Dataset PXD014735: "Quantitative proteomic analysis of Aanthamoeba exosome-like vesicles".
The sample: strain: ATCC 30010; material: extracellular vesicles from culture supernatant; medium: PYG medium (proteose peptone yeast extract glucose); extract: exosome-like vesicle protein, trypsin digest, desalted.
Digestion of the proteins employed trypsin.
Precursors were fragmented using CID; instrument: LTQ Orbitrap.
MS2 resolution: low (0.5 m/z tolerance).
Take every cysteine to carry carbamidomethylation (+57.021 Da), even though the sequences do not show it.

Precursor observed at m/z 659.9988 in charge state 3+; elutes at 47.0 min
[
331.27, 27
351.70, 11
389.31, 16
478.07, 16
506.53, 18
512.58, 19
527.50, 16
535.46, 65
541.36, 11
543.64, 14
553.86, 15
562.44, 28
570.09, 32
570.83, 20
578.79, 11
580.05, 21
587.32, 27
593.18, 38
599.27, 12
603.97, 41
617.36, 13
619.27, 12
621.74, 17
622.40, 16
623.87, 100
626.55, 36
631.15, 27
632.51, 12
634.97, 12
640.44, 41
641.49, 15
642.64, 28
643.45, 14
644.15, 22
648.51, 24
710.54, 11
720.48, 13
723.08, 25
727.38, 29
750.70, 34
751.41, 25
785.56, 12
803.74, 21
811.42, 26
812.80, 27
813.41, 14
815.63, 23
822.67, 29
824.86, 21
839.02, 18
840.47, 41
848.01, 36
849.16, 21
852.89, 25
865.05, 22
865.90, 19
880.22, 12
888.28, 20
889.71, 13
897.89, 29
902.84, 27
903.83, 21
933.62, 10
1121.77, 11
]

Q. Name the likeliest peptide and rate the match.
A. LAVAGDISIGGCSGGQGFGVR - 0.99

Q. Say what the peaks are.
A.
331.27 y3
478.07 b11^2
527.50 b6
535.46 y5
541.36 y11^2
570.09 y12^2
622.40 b7-18
626.55 y13^2
640.44 b7
641.49 b7 13C
720.48 y7
727.38 b8
750.70 b17^2
840.47 b9
848.01 y18^2
852.89 b19^2
902.84 b20^2